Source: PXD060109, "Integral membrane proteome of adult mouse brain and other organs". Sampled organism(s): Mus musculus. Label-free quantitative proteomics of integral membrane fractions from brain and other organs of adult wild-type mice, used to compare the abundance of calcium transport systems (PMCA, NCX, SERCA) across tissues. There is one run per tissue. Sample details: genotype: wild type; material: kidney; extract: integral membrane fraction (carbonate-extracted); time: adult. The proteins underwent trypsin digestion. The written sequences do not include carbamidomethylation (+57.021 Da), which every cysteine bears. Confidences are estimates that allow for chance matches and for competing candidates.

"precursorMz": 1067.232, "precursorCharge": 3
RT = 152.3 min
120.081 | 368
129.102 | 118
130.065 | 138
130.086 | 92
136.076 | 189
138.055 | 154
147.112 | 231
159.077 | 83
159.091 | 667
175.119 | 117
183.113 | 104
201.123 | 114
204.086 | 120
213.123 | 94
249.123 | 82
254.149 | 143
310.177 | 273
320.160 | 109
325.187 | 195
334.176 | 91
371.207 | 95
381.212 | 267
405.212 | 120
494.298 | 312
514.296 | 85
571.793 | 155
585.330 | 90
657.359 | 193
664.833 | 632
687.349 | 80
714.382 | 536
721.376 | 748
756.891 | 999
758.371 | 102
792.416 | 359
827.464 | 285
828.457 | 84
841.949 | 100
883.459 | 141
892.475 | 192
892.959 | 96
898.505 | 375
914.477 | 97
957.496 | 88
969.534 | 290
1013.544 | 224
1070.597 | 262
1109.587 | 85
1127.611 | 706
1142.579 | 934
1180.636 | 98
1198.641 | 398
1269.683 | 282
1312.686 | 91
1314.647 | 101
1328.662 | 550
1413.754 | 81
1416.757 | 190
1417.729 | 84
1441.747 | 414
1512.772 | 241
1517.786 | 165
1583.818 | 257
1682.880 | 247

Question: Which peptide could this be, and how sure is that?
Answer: {"[Acetyl]-GLSSNSAVRVEWIAAVTFAAGTAALGYLAYK": "confident, 99%"}

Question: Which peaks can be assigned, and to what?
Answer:
756.891 b14++
1142.579 b11+
721.376 b13++
1127.611 y11+
159.091 imm(W)
664.833 b12++
1328.662 b12+
714.382 y6+
1441.747 b13+
1198.641 y12+
898.505 y8+
120.081 imm(F)
792.416 b15++
494.298 y4+
969.534 y9+
827.464 y7+
1269.683 y13+
310.177 y2+
381.212 y3+
1070.597 y10+
1583.818 b15+
1682.880 b16+
1512.772 b14+
147.112 y1+
1013.544 b10+
657.359 y5+
892.475 b17++
1416.757 y14+
136.076 imm(Y)
1517.786 y15+
571.793 b11++
883.459 b17-H2O++
405.212 int. ALGY
129.102 y1-H2O+
201.123 int. LS
320.160 int. TFA
183.113 int. LS-H2O
758.371 b8+
841.949 b16++
1180.636 y12-H2O+
914.477 b9+
371.207 int. WIA
213.123 b2+
130.086 y1-NH3+
334.176 int. LGY
957.496 b18-NH3++
1109.587 y11-H2O+
159.077 int. SA
249.123 int. TF
1413.754 a13+

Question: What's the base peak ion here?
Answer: The ion at m/z 756.891 is b14++, corresponding to the first 14 residues (GLSSNSAVRVEWIA), charge 2+.

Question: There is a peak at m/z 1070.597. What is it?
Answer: m/z 1070.597 is identified as y10+, representing the last 10 residues (TAALGYLAYK), charge 1+.

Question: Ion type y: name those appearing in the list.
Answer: y1, y2, y3, y4, y5, y6, y7, y8, y9, y10, y11, y12, y13, y14 and y15.